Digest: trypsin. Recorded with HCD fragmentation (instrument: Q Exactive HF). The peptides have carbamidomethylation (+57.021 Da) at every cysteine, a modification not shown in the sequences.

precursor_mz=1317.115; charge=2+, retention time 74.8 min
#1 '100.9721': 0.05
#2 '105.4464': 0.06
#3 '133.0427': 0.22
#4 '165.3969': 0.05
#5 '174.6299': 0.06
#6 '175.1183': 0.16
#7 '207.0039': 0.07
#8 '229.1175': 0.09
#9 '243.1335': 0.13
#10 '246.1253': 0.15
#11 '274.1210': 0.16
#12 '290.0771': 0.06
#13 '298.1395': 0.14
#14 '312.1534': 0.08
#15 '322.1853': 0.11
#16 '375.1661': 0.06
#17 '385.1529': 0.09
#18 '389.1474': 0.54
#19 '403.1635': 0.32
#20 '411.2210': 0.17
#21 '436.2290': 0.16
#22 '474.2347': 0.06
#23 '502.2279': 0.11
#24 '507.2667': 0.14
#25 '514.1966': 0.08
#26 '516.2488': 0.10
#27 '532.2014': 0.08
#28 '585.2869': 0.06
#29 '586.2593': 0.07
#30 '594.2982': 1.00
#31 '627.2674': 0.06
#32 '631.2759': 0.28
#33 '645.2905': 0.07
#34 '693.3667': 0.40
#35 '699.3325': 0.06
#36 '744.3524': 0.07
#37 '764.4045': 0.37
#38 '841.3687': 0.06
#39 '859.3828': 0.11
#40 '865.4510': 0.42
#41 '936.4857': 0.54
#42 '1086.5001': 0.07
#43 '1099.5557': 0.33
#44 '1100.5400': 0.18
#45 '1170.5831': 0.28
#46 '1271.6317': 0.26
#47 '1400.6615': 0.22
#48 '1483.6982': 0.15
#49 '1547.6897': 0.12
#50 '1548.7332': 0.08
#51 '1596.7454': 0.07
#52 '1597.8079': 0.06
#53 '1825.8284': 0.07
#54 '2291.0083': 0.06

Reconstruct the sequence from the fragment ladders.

The precursor is at m/z 1317.115, its charge is 2+, and its neutral mass is 2632.215 Da.

y ions: C-terminus first, starting mass water plus a proton (19.018):
y1 175.1183: +156.1005 = R
y2 322.1853: +147.0670 = F
y3 436.2290: +114.0437 = N
y4 507.2667: +71.0377 = A
y5 594.2982: +87.0315 = S
y6 693.3667: +99.0685 = V
y7 764.4045: +71.0378 = A
y8 865.4510: +101.0465 = T
y9 936.4857: +71.0347 = A
y10 1099.5557: +163.0700 = Y
y11 1170.5831: +71.0274 = A
y12 1271.6317: +101.0486 = T
y13 1400.6615: +129.0298 = E
y14 1547.6897: +147.0282 = M(+15.99)
Step from the final y ion to the whole peptide (MH+): 1085.53 = a stretch of undetermined residues

Starting from a proton (1.007), the b series reads from the N-terminus:
b2 229.1175: +228.1102 = perhaps D + L/I, or E + V, or M + P (order unknown)
b3 389.1474: +160.0299 = C(+57.02)
b4 502.2279: +113.0805 = L/I
b5 631.2759: +129.0480 = E
b6 744.3524: +113.0765 = L/I
b7 859.3828: +115.0304 = D
b9 1086.5001: +227.1173 = perhaps L/I + N, or Q + V (order unknown)

Sequence with mass gaps: <gap 228.1102>CLELD<gap 227.1173>M(ox)ETAYATAVSANFR. Read L as L or I.

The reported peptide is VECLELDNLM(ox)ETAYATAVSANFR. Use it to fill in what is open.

228.1102: VE, 228.111 by calculation
227.1173: NL, 227.127 by calculation
Its calculated mass is 2632.215 Da, and the precursor gives 2632.215.

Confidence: 0.99
Peak labels: 594.2982 = y5; 389.1474 = b3; 936.4857 = y9; 865.4510 = y8; 693.3667 = y6; 764.4045 = y7; 1099.5557 = y10; 403.1635 = int(ECL); 1170.5831 = y11; 631.2759 = b5; 1271.6317 = y12; 1400.6615 = y13; 133.0427 = C(cam) immonium; 175.1183 = y1; 274.1210 = int(CL); 436.2290 = y3; 246.1253 = int(CL-CO); 507.2667 = y4; 243.1335 = int(LE); 1547.6897 = y14; 322.1853 = y2; 502.2279 = b4; 859.3828 = b7; 516.2488 = int(CLEL); 385.1529 = int(ECL-H2O); 229.1175 = b2; 532.2014 = int(ECLE); 744.3524 = b6; 1086.5001 = b9; 474.2347 = a4; 841.3687 = b7-H2O; 290.0771 = int(EC); 375.1661 = int(NLM(ox))